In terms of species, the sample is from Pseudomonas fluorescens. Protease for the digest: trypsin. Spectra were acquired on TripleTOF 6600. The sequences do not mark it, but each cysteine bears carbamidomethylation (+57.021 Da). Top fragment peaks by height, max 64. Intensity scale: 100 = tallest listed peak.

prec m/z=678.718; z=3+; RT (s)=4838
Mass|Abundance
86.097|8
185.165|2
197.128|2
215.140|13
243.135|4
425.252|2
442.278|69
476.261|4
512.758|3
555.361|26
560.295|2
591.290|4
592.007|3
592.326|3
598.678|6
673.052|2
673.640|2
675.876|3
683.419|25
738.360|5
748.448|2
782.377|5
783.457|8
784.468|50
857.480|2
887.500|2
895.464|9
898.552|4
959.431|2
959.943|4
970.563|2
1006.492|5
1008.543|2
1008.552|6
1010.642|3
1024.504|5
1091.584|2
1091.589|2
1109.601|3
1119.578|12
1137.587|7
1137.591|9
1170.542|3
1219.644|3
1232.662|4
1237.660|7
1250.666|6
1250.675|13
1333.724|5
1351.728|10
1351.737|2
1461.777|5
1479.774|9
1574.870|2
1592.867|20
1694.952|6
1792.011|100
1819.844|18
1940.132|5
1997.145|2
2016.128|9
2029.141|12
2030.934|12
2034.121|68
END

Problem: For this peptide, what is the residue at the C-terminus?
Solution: R = arginine.

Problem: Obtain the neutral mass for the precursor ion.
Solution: It comes to 2033.132 Da, via (m/z − 1.00728) × 3.

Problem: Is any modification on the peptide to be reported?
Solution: No, none to report.

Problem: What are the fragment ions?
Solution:
442.278	y4
555.361	y5 +I
683.419	y6 +Q
784.468	y7 +T
1010.642	y9 +LL
783.457	y14^2+
1694.952	y15 +E
1792.011	y16 +P
243.135	b2 +EL
1024.504	b9
512.758	b9^2+
1137.591	b10 +L
1250.675	b11 +L
1351.728	b12 +T
1479.774	b13 +Q
1592.867	b14 +I
425.252	y4-17
887.500	y16-18^2+
1006.492	b9-18
1119.578	b10-18
560.295	b10-18^2+
1232.662	b11-18
1333.724	b12-18
1461.777	b13-18
1574.870	b14-18
215.140	a2
1109.601	a10
673.052	p-17^3+
86.097	immonium L/I

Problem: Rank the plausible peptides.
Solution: {"ELPEAQREALLTQIPLGR": "99%"}